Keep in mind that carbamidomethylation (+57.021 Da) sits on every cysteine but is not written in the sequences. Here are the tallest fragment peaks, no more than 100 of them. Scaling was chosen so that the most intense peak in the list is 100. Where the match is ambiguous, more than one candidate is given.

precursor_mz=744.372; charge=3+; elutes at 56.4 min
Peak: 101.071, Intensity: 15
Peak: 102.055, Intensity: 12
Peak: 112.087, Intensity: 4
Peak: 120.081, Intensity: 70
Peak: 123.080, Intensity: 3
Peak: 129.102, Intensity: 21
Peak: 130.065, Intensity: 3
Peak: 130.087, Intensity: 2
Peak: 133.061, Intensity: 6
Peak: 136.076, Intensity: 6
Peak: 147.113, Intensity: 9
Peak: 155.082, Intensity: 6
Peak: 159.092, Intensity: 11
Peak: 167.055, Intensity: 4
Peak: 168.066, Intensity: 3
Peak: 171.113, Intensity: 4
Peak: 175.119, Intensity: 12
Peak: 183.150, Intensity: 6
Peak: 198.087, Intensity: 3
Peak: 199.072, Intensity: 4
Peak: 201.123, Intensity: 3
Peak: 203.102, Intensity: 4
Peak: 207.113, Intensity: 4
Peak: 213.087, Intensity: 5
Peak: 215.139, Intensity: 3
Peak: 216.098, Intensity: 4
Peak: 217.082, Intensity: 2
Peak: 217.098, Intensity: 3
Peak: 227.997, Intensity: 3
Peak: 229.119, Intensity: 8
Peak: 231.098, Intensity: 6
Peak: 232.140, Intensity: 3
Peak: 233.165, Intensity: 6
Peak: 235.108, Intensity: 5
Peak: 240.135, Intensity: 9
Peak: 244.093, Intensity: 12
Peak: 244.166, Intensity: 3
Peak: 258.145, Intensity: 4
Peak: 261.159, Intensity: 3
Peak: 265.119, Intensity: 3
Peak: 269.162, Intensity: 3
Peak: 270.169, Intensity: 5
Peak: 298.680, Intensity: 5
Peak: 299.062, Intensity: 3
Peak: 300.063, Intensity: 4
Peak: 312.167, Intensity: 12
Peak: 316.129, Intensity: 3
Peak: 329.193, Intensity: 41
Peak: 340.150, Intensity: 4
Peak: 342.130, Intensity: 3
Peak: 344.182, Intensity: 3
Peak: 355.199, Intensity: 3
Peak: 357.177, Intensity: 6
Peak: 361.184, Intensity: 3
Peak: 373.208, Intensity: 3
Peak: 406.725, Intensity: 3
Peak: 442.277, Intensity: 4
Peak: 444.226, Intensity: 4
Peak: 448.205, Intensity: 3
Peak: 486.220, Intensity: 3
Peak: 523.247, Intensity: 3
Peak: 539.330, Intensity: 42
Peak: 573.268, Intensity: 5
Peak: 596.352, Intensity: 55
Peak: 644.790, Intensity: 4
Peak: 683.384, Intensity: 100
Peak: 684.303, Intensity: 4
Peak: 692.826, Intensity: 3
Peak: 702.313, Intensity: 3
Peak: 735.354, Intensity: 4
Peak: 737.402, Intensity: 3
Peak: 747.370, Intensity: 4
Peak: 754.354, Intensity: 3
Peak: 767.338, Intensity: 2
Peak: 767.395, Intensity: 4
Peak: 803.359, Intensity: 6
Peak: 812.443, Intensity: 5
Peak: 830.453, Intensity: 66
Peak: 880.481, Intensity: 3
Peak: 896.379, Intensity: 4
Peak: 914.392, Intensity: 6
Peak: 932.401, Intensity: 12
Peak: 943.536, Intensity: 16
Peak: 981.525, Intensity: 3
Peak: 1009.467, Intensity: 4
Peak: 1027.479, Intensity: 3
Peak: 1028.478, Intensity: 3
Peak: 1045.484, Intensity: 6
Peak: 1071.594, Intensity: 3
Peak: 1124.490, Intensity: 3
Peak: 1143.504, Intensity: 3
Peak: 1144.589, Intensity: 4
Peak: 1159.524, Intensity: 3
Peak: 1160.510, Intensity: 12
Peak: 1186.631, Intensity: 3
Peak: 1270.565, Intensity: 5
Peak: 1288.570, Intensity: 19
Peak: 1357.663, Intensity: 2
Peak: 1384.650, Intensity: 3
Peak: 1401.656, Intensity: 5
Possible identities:
1) EKWEETELDQLFSGPLPGR 99%
Modifications: none
Chemical formula: C100H151N25O33
Calculated mass: 2230.0906 Da
Matched intensity: 80%
Bonds covered: 17 of 18
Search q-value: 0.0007
From protein: Tyrosine-protein kinase Mer (Mertk, Q60805)
Position in protein: 23-41
Taxon: Mus musculus
Observed mass: 2230.094 Da
Termini: one end was not made by the enzyme
Order not fixed by the main ion series: E1-K2
Assignments:
m/z 101.071: imm Q
m/z 102.055: a1+
m/z 112.087: imm R-NH3
m/z 120.081: imm F
m/z 155.082: internal GP
m/z 159.092: imm W
m/z 175.119: y1+
m/z 201.123: internal LD-CO
m/z 203.102: internal ET-CO
m/z 207.113: internal FS-CO
m/z 213.087: internal ET-H2O
m/z 216.098: internal DQ-CO
m/z 217.098: internal FS-H2O
m/z 229.119: internal LD
m/z 231.098: internal ET
m/z 232.140: y2+
m/z 233.165: internal LF-CO
m/z 235.108: internal FS
m/z 240.135: b2-H2O+
m/z 244.093: internal DQ
m/z 258.145: b2+
m/z 261.159: internal LF
m/z 270.169: y5++
m/z 298.680: y6++
m/z 312.167: y3-NH3+
m/z 316.129: internal WE
m/z 329.193: y3+
m/z 344.182: internal TEL
m/z 355.199: internal SGPL
m/z 357.177: internal LDQ
m/z 406.725: y8-H2O++
m/z 442.277: y4+
m/z 444.226: b3+
m/z 486.220: internal ELDQ
m/z 523.247: b8++
m/z 539.330: y5+
m/z 573.268: b4+
m/z 596.352: y6+
m/z 644.790: b10++
m/z 683.384: y7+
m/z 684.303: b5-H2O+
m/z 702.313: b5+
m/z 803.359: b6+
m/z 812.443: y8-H2O+
m/z 830.453: y8+
m/z 914.392: b7-H2O+
m/z 932.401: b7+
m/z 943.536: y9+
m/z 1027.479: b8-H2O+
m/z 1028.478: b8-H2O+ isotope
m/z 1045.484: b8+
m/z 1071.594: y10+
m/z 1160.510: b9+
m/z 1186.631: y11+
m/z 1270.565: b10-H2O+
m/z 1288.570: b10+
m/z 1401.656: b11+

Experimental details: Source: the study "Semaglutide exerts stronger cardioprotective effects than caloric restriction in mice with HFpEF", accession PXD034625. Sample organism: Mus musculus. Sample conditions: material: blood plasma. Protein digestion was performed with trypsin. Fragmentation type: HCD.